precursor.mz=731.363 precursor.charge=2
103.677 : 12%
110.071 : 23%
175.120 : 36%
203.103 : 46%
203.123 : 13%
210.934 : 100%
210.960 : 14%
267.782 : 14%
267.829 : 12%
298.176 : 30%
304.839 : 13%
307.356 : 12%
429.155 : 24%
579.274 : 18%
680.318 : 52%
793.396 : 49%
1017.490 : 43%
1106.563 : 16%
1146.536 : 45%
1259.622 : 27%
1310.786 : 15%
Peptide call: TTIESHLTTTSDR (confidence 0.99)
Elemental formula: C59H100N18O25 | Share of listed intensity explained: 60% | Backbone bonds with an ion: 7 of 12 | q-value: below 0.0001 | Species: Bacillus subtilis | Order taken from the database: S5-H6, T9-D12
Identified fragments: 110.071 Imm-H | 175.120 y1 | 203.103 b2 | 298.176 b3-H2O | 579.274 y5 | 680.318 y6 | 793.396 y7 | 1017.490 y9 | 1146.536 y10 | 1259.622 y11

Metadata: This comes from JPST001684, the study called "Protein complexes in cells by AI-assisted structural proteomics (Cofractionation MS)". The sample derives from Bacillus subtilis subsp. subtilis str. 168. Sample details: strain: 168. Digestion of the proteins employed trypsin. Recorded on Q Exactive.